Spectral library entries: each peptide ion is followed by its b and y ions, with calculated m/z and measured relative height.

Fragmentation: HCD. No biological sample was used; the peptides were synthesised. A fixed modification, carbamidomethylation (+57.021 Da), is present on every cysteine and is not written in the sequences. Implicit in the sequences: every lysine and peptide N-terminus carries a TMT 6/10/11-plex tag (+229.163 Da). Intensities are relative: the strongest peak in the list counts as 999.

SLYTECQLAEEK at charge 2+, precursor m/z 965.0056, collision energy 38
pic 317.202 intensité 999 (b1)
pic 430.286 intensité 869 (b2)
pic 376.276 intensité 779 (y1)
pic 593.350 intensité 629 (b3)
pic 505.318 intensité 519 (y2)
pic 705.398 intensité 460 (y4)
pic 634.361 intensité 350 (y3)
pic 823.440 intensité 310 (b5)
pic 694.397 intensité 280 (b4)
pic 818.482 intensité 250 (y5)
pic 1111.529 intensité 250 (b7)
pic 983.471 intensité 170 (b6)
pic 1224.613 intensité 150 (b8)
pic 1106.571 intensité 140 (y7)
pic 1295.650 intensité 90 (b9)
pic 1336.662 intensité 90 (y9)
pic 946.541 intensité 80 (y6)
pic 1235.614 intensité 70 (y8)
pic 1424.693 intensité 50 (b10)
pic 1499.725 intensité 50 (y10)
pic 1553.735 intensité 20 (b11)
pic 1612.809 intensité 10 (y11)

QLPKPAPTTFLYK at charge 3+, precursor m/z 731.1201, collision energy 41
pic 358.229 intensité 999 (b1)
pic 471.313 intensité 579 (b2)
pic 463.315 intensité 559 (b4++)
pic 539.339 intensité 529 (y2)
pic 376.276 intensité 430 (y1)
pic 547.360 intensité 350 (b6++)
pic 1098.640 intensité 310 (y7)
pic 652.423 intensité 280 (y3)
pic 1266.729 intensité 260 (y9)
pic 799.492 intensité 190 (y4)
pic 900.539 intensité 150 (y5)
pic 861.024 intensité 120 (y11++)
pic 770.469 intensité 110 (b10++)
pic 696.934 intensité 100 (b9++)
pic 925.624 intensité 100 (b4)
pic 646.411 intensité 80 (b8++)
pic 1001.587 intensité 80 (y6)
pic 1169.677 intensité 60 (y8)
pic 511.842 intensité 50 (b5++)
pic 120.081 intensité 40 (imm F)
pic 812.497 intensité 40 (y10++)
pic 917.566 intensité 40 (y12++)
pic 1093.713 intensité 40 (b6)
pic 827.011 intensité 30 (b11++)
pic 595.887 intensité 20 (b7++)

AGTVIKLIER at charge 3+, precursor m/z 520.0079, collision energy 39
pic 175.119 intensité 999 (y1)
pic 514.847 intensité 999 (b6++)
pic 571.389 intensité 636 (b7++)
pic 692.452 intensité 545 (b9++)
pic 627.931 intensité 272 (b8++)
pic 558.345 intensité 182 (b4)
pic 629.408 intensité 182 (y9++)
pic 301.207 intensité 91 (b1)
pic 459.276 intensité 91 (b3)
pic 500.839 intensité 91 (y6++)

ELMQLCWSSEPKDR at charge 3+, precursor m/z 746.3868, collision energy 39
pic 175.119 intensité 999 (y1)
pic 731.396 intensité 939 (b4)
pic 603.337 intensité 699 (b3)
pic 372.732 intensité 659 (y4++)
pic 472.297 intensité 649 (b2)
pic 359.213 intensité 639 (b1)
pic 744.457 intensité 460 (y4)
pic 844.480 intensité 420 (b5)
pic 1004.511 intensité 290 (b6)
pic 1047.563 intensité 260 (y7)
pic 1032.021 intensité 190 (b13++)
pic 617.325 intensité 150 (y8++)
pic 960.531 intensité 140 (y6)
pic 697.340 intensité 120 (y9++)
pic 883.432 intensité 110 (y12++)
pic 753.882 intensité 90 (y10++)
pic 1233.642 intensité 90 (y8)
pic 480.769 intensité 80 (y6++)
pic 290.146 intensité 70 (y2)
pic 524.285 intensité 70 (y7++)
pic 817.912 intensité 70 (y11++)
pic 939.974 intensité 70 (y13++)
pic 1393.673 intensité 70 (y9)
pic 437.253 intensité 50 (y5++)
pic 1190.590 intensité 30 (b7)

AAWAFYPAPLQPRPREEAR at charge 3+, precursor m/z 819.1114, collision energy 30
pic 246.156 intensité 999 (y2)
pic 372.244 intensité 500 (b2)
pic 776.429 intensité 500 (b5)
pic 949.505 intensité 500 (y16++)
pic 1105.589 intensité 500 (b17++)

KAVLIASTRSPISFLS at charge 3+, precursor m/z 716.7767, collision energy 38
pic 379.270 intensité 999 (b3++)
pic 892.064 intensité 819 (b13++)
pic 435.812 intensité 789 (b4++)
pic 965.598 intensité 639 (b14++)
pic 329.736 intensité 360 (b2++)
pic 1165.621 intensité 350 (y11)
pic 492.355 intensité 340 (b5++)
pic 1278.705 intensité 260 (y12)
pic 848.548 intensité 210 (b12++)
pic 1391.789 intensité 210 (y13)
pic 219.134 intensité 200 (y2)
pic 527.873 intensité 180 (b6++)
pic 294.218 intensité 160 (b1++)
pic 587.428 intensité 110 (b1)
pic 658.465 intensité 110 (b2)
pic 699.964 intensité 100 (b9++)
pic 1007.552 intensité 100 (y9)
pic 743.479 intensité 90 (b10++)
pic 571.389 intensité 80 (b7++)
pic 1094.584 intensité 70 (y10)

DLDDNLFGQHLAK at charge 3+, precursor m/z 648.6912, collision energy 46
pic 688.335 intensité 999 (b4)
pic 447.313 intensité 879 (y2)
pic 802.378 intensité 879 (b5)
pic 376.276 intensité 539 (y1)
pic 560.397 intensité 440 (y3)
pic 345.197 intensité 430 (b1)
pic 573.308 intensité 430 (b3)
pic 915.462 intensité 200 (b6)
pic 458.281 intensité 190 (b2)
pic 697.456 intensité 70 (y4)
pic 224.160 intensité 40 (y2++)
pic 1062.531 intensité 40 (b7)
pic 349.232 intensité 30 (y4++)
pic 1119.552 intensité 30 (b8)
pic 882.536 intensité 20 (y6)

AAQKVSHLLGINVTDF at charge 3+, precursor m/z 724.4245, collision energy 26
pic 703.948 intensité 999 (b9++)
pic 789.001 intensité 879 (b11++)
pic 647.406 intensité 679 (b8++)
pic 895.556 intensité 639 (b13++)
pic 846.022 intensité 599 (b12++)
pic 732.459 intensité 480 (b10++)
pic 590.864 intensité 400 (b7++)
pic 281.113 intensité 320 (y2)
pic 382.161 intensité 320 (y3)
pic 946.080 intensité 200 (b14++)
pic 166.086 intensité 160 (y1)
pic 595.272 intensité 160 (y5)
pic 1003.594 intensité 160 (b15++)
pic 478.818 intensité 80 (b5++)
pic 481.229 intensité 80 (y4)
pic 522.334 intensité 80 (b6++)
pic 765.378 intensité 80 (y7)
pic 878.462 intensité 80 (y8)

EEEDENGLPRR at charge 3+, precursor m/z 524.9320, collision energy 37
pic 421.236 intensité 999 (y7++)
pic 732.325 intensité 999 (b4)
pic 356.714 intensité 615 (y6++)
pic 175.119 intensité 538 (y1)
pic 428.273 intensité 384 (y3)
pic 861.368 intensité 384 (b5)
pic 617.298 intensité 269 (b3)
pic 1032.432 intensité 269 (b7)
pic 488.255 intensité 230 (b2)
pic 699.839 intensité 230 (b10++)
pic 214.640 intensité 192 (y3++)
pic 359.213 intensité 154 (b1)
pic 478.749 intensité 154 (y8++)
pic 299.693 intensité 115 (y5++)
pic 543.270 intensité 115 (y9++)
pic 607.792 intensité 115 (y10++)
pic 598.378 intensité 77 (y5)
pic 975.410 intensité 77 (b6)
pic 271.182 intensité 38 (y4++)
pic 331.220 intensité 38 (y2)
pic 712.421 intensité 38 (y6)
pic 1145.516 intensité 38 (b8)

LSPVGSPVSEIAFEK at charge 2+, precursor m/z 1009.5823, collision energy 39
pic 430.286 intensité 999 (b2)
pic 343.254 intensité 969 (b1)
pic 376.276 intensité 709 (y1)
pic 505.318 intensité 300 (y2)
pic 723.424 intensité 300 (y4)
pic 652.387 intensité 290 (y3)
pic 770.461 intensité 250 (b6)
pic 626.407 intensité 200 (b4)
pic 683.429 intensité 170 (b5)
pic 1248.704 intensité 160 (y9)
pic 836.508 intensité 140 (y5)
pic 1052.583 intensité 130 (y7)
pic 1182.657 intensité 90 (b10)
pic 966.582 intensité 70 (b8)
pic 1053.614 intensité 70 (b9)
pic 965.551 intensité 50 (y6)
pic 1392.757 intensité 50 (y11)
pic 527.339 intensité 40 (b3)
pic 1295.741 intensité 40 (b11)
pic 1335.736 intensité 30 (y10)
pic 1366.778 intensité 30 (b12)
pic 794.943 intensité 20 (y13++)
pic 1151.651 intensité 20 (y8)
pic 1588.878 intensité 20 (y13)
pic 624.855 intensité 10 (y9++)
pic 838.459 intensité 10 (y14++)
pic 867.514 intensité 10 (b7)

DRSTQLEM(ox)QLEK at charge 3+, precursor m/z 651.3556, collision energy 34
pic 505.318 intensité 999 (y2)
pic 530.285 intensité 999 (b7++)
pic 376.276 intensité 636 (y1)
pic 618.402 intensité 636 (y3)
pic 667.832 intensité 363 (b9++)
pic 603.803 intensité 272 (b8++)
pic 746.461 intensité 272 (y4)
pic 345.197 intensité 182 (b1)
pic 409.222 intensité 182 (b5++)
pic 465.764 intensité 182 (b6++)
pic 251.153 intensité 91 (b2++)
pic 724.374 intensité 91 (b10++)
pic 1059.563 intensité 91 (b7)

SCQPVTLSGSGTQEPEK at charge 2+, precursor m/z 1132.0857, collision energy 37
pic 602.371 intensité 999 (y3)
pic 605.291 intensité 599 (b3)
pic 376.276 intensité 390 (y1)
pic 801.413 intensité 260 (b5)
pic 477.233 intensité 240 (b2)
pic 902.460 intensité 230 (b6)
pic 317.202 intensité 150 (b1)
pic 731.414 intensité 120 (y4)
pic 1017.541 intensité 110 (y7)
pic 1015.544 intensité 80 (b7)
pic 859.472 intensité 70 (y5)
pic 1161.595 intensité 70 (y9)
pic 1361.711 intensité 70 (y11)
pic 1102.576 intensité 60 (b8)
pic 702.344 intensité 50 (b4)
pic 1248.627 intensité 50 (y10)

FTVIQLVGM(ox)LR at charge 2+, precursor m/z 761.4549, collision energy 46
pic 577.355 intensité 999 (b3)
pic 818.497 intensité 719 (b5)
pic 478.286 intensité 659 (b2)
pic 690.439 intensité 659 (b4)
pic 175.119 intensité 599 (y1)
pic 377.239 intensité 490 (b1)
pic 288.203 intensité 280 (y2)
pic 931.581 intensité 190 (b6)
pic 1030.650 intensité 40 (b7)
pic 1087.671 intensité 20 (b8)